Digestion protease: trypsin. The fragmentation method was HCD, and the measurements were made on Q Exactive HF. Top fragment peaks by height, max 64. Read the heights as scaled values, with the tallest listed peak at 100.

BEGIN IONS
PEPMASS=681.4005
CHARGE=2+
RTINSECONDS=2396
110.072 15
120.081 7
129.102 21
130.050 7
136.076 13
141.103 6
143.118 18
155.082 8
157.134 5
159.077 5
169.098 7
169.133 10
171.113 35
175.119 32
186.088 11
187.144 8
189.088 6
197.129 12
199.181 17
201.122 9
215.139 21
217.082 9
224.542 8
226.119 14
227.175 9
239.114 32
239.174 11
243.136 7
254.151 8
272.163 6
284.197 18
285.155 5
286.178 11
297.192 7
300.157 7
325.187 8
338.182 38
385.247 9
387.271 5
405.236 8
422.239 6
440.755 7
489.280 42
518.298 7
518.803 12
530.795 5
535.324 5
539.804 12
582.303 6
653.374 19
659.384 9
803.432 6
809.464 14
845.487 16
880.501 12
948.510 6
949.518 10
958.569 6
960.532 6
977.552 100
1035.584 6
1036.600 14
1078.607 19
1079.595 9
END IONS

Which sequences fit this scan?
VAITPAGVHELVR (confidence 0.99)

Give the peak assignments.
977.55,y(9)
489.28,y(9)++
171.11,b(2)
175.12,y(1)
215.14,internal-IT
1078.61,y(10)
653.37,y(5)
284.20,b(3)
143.12,a(2)
110.07,imm. H
809.46,y(7)
226.12,internal-PAG
539.80,y(10)++
880.50,y(8)
197.13,internal-IT-H2O
286.18,internal-AIT
385.25,b(4)
187.14,internal-IT-CO
325.19,internal-PAGV
405.24,y(7)++
440.76,y(8)++
169.10,internal-PA
243.14,internal-EL
141.10,internal-PA-CO
960.53,y(9)-NH3
530.80,y(10)-H2O++
535.32,b(6)-H2O
387.27,y(3)

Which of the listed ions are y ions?
y1, y3, y5, y7, y8, y9 and y10.

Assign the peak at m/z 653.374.
m/z 653.374, ion y(5), the last 5 residues (HELVR), charge 1+.